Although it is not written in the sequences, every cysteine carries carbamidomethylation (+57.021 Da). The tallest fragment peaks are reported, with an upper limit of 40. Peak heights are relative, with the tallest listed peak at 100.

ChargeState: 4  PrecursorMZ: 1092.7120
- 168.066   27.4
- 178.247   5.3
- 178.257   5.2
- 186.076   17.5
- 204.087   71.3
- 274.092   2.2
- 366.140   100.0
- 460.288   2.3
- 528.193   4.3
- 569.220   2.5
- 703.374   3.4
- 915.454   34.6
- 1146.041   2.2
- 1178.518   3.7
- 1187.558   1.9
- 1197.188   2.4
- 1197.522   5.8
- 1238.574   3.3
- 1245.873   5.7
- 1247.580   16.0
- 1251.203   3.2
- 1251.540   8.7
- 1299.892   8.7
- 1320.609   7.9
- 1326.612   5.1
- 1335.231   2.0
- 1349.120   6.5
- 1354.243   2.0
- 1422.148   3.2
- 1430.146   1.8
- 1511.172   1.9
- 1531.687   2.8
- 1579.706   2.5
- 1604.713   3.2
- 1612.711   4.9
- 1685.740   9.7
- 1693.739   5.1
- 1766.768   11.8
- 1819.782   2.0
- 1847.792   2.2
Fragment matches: no assignments
Peptide: no peptide assigned

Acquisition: Sample source (organism): Homo sapiens. The sample: material: blood plasma IgG; clinical group: healthy control. Enzymatic digestion was performed using trypsin. The spectra come from Orbitrap Fusion Lumos, and fragmentation was by HCD.